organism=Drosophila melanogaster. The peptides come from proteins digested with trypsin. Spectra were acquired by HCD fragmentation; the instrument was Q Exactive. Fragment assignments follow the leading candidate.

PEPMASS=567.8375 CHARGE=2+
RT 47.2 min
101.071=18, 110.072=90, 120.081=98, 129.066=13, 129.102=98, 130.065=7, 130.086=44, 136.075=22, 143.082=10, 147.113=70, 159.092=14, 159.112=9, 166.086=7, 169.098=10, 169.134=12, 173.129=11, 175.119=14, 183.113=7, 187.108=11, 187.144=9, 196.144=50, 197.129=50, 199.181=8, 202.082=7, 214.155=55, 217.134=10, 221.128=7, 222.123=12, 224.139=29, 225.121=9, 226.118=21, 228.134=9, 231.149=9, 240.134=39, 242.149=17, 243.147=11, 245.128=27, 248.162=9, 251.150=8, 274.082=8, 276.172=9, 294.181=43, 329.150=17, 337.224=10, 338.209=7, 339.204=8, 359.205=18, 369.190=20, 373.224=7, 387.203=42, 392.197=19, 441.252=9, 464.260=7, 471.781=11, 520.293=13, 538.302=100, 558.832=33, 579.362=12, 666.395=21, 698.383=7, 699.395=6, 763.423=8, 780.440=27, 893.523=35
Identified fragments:
* 147.113 = y1 +K
* 294.181 = y2 +F
* 441.252 = y3 +F
* 538.302 = y4 +P
* 666.395 = y5 +K
* 780.440 = y6 +N
* 893.523 = y7 +L
* 242.149 = b2 +QL
* 129.102 = y1-H2O
* 130.086 = y1-NH3
* 276.172 = y2-H2O
* 520.293 = y4-H2O
* 224.139 = b2-H2O
* 225.121 = b2-NH3
* 337.224 = b3-H2O
* 338.209 = b3-NH3
* 579.362 = b5-H2O
* 339.204 = b6-NH3^2+
* 101.071 = a1
* 214.155 = a2
* 558.832 = precursor-H2O^2+
* 217.134 = internal PF-CO
* 228.134 = internal LN
* 243.147 = internal NK
* 245.128 = internal PF
* 373.224 = internal KPF
* 392.197 = internal PFF
* 120.081 = immonium F
Assignment: QLLNKPFFK
P(correct): 0.99
Not ruled out: none found
Modified residues: none | Calculated mass: 1133.6597 Da | Cleavages seen: 7 of 8 | Observed mass: 1133.660 Da | Order not shown by the fragments: Q1-L2